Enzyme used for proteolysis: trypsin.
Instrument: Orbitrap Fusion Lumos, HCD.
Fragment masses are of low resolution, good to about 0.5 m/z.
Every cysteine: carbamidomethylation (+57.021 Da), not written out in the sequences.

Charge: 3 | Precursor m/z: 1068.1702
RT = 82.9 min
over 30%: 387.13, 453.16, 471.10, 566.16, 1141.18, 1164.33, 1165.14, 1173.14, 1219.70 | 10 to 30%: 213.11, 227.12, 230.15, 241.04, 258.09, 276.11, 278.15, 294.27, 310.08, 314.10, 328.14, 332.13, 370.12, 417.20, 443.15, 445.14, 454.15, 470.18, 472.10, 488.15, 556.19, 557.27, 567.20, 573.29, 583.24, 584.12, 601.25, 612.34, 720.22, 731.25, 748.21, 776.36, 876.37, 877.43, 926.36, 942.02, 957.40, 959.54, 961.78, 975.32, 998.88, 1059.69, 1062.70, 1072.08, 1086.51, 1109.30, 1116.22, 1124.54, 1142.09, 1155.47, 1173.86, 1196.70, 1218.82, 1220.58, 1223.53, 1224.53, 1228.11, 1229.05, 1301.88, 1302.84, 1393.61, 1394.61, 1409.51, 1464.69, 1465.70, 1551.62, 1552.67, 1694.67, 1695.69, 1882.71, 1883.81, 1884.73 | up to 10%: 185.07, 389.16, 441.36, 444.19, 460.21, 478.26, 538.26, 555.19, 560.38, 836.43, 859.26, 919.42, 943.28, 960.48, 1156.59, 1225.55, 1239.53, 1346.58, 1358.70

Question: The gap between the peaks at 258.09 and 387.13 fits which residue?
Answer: With a residue mass of 129.04, glutamate (E) matches the gap of 129.04.

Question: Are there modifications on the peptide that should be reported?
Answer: Yes. Mods: methylation on E14.

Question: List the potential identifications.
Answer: CPETLFQPSFIGME[+14.0157]SAGIHETTYNSIMK [90%]

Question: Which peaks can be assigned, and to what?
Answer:
ion	m/z
a2	230.15
b2	258.09
y2	278.15
b3	387.13
y4-H2O or a4	460.21
b4-H2O	470.18
y4	478.26
b4	488.15
a5	573.29
b5-H2O	583.24
b5	601.25
y10²⁺	612.34
b6	748.21
y14²⁺ or y21³⁺	776.36
b7	876.37
b7 M+1	877.43
y17²⁺	942.02
y8	957.40
y19²⁺	1072.08
y9	1086.51
y21²⁺	1164.33
y10	1223.53
y22²⁺	1228.11
y23²⁺	1301.88
y12	1393.61
y12 M+1	1394.61
y13	1464.69
y13 M+1	1465.70
y14	1551.62
y14 M+1	1552.67
y15	1694.67
y15 M+1	1695.69
y17	1882.71
y17 M+1	1883.81

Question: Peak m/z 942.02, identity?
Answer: The identity of the m/z 942.02 peak is y17²⁺: the last 17 residues (GMESAGIHETTYNSIMK), charge 2+.